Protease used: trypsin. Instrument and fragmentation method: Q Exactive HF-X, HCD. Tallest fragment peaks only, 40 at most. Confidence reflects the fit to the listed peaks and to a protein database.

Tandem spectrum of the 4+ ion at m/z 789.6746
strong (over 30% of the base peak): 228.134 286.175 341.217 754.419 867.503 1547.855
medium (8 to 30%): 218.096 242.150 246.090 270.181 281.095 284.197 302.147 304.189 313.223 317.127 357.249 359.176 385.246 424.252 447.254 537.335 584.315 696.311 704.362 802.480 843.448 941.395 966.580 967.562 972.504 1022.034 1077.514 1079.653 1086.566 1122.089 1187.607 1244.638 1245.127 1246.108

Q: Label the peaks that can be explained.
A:
m/z 447.254: y4
m/z 584.315: y5
m/z 754.419: y7
m/z 867.503: y8
m/z 966.580: y9
m/z 1079.653: y10
m/z 1547.855: y15
m/z 972.504: y18++
m/z 1022.034: y19++
m/z 1086.566: y20++
m/z 1122.089: y21++
m/z 1187.607: y22++
m/z 1244.638: y23++
m/z 286.175: b3
m/z 385.246: b4
m/z 424.252: b5-H2O
m/z 537.335: b6-H2O
m/z 357.249: a4
m/z 218.096: NM-CO internal
m/z 228.134: IN internal
m/z 242.150: GAL internal
m/z 246.090: NM internal
m/z 270.181: VGL internal
m/z 284.197: LAV internal
m/z 317.127: NMA internal
m/z 341.217: LIN internal
m/z 359.176: INM internal

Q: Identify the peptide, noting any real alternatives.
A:
#1 TLAVGLINMAEVMQHPNEGALVLGLHSNVK | confident, 99%

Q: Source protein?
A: Phosphofurin acidic cluster sorting protein 1 (Pacs1, Q8K212, Mus musculus), residues 208 to 237 (other genes whose proteins hold it: 1).

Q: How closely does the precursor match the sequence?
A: The deviation from the calculated m/z of 789.6731 is +2.0 ppm.